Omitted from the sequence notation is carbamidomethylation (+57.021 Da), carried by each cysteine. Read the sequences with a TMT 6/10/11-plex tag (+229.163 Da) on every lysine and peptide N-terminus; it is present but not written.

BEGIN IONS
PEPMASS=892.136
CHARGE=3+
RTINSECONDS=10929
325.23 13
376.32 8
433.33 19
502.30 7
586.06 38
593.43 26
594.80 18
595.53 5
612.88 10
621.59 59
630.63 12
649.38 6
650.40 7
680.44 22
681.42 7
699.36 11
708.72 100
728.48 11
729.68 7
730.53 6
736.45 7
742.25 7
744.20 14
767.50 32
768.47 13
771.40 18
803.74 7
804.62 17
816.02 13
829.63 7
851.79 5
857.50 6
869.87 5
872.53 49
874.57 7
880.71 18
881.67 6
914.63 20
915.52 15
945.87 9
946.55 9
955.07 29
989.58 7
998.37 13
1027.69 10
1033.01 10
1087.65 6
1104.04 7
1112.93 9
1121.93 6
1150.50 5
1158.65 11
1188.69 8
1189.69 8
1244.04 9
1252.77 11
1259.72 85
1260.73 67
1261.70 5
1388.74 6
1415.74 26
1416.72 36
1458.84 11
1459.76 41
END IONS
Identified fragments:
  376.32 y1+ +K
  433.33 y2+ +G
  593.43 y3+ +C
  680.44 y4+ +S
  767.50 y5+ +S
  1027.69 y7+ +LF
  1415.74 y11+
  708.72 y11++
  744.20 y12++ +A
  851.79 y14++ +NT
  728.48 b5+
  829.63 b6+ +T
  1087.65 b9+ +GSN
  1188.69 b10+ +T
  1259.72 b11+ +A
  630.63 b11++
  998.37 b18++
  621.59 b11-H2O++
  914.63 y6+ or y16-H2O++
  681.42 y4+ isotope
  768.47 y5+ isotope
  1260.73 b11+ isotope
Peptide call: IANSLTGSNTAPGSFLFSSCGK
Confidence in the match: 0.99
Mods: only the fixed ones
Matched intensity: 52%
Cleavages seen: 12 of 21
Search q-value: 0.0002
From protein: Histone-lysine N-methyltransferase, H3 lysine-36 specific (NSD1, Q96L73)
Position in protein: 554-575
Protein's organism: Homo sapiens
Precursor neutral mass: 2673.386 Da
Order not shown by the fragments: I1-L5, G7-S8, P12-F15, L16-F17

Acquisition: The sample analysed here came from Homo sapiens. Experimental condition: run type: fraction series; strain: Jurkat; material: cells; health: T-cell acute lymphoblastic leukemia cell line; time: 4 hours; tmt channels: vehicle (DMSO) x3, ALV1 1 µM, ALV2 1 µM; fraction: 23. Enzymatic digestion was performed using trypsin. The measurements used Orbitrap Fusion Lumos as the mass spectrometer and CID for fragmentation. Expect fragment mass errors of up to 0.5 m/z.